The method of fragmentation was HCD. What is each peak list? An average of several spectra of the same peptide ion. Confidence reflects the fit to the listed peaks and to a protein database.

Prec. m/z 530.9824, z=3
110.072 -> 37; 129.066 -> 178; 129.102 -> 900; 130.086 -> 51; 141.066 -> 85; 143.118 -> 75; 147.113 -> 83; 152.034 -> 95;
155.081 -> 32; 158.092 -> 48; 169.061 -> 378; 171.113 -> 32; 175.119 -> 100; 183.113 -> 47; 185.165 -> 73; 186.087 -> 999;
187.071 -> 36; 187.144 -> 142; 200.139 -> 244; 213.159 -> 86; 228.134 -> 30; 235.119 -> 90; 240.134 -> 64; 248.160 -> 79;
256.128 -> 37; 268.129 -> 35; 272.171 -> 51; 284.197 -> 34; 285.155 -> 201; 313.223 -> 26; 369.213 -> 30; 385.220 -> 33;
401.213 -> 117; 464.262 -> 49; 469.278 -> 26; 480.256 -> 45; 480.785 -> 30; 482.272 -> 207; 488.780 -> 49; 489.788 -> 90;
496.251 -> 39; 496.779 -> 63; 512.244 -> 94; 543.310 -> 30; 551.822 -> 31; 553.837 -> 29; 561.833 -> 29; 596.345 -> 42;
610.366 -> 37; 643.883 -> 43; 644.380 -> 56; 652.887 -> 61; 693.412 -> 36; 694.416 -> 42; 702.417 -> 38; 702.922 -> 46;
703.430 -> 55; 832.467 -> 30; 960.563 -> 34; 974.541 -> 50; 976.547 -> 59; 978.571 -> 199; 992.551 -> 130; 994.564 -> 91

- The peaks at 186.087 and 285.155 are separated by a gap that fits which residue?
  The match is valine (V): gap 99.068, residue mass 99.068.

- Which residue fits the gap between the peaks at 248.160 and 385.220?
  The interval measures 137.060 and matches histidine (H), residue mass 137.059.

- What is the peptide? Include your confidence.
  #1 GQVLAK(+15.99)PGTIKPHTK | confident, 99%

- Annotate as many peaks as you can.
    110.072 imm. H
  129.102 y1-H2O
  130.086 y1-NH3
  147.113 y1
  155.081 internal PG
  158.092 a2
  169.061 b2-NH3
  185.165 internal VL-CO
  186.087 b2
  200.139 internal QV-CO
  213.159 internal VL
  228.134 internal QV
  235.119 internal PH
  248.160 y2
  256.128 internal PGT
  268.129 b3-NH3
  284.197 internal VLA
  285.155 b3
  369.213 internal PGTI
  385.220 y3
  464.262 y4-H2O
  469.278 b5
  480.785 y9-H2O++
  482.272 y4
  489.788 y9++
  561.833 y10++
  596.345 b6-NH3
  610.366 y5
  703.430 y13++
  960.563 y9-H2O
  978.571 y9

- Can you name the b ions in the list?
  b2, b3 and b5.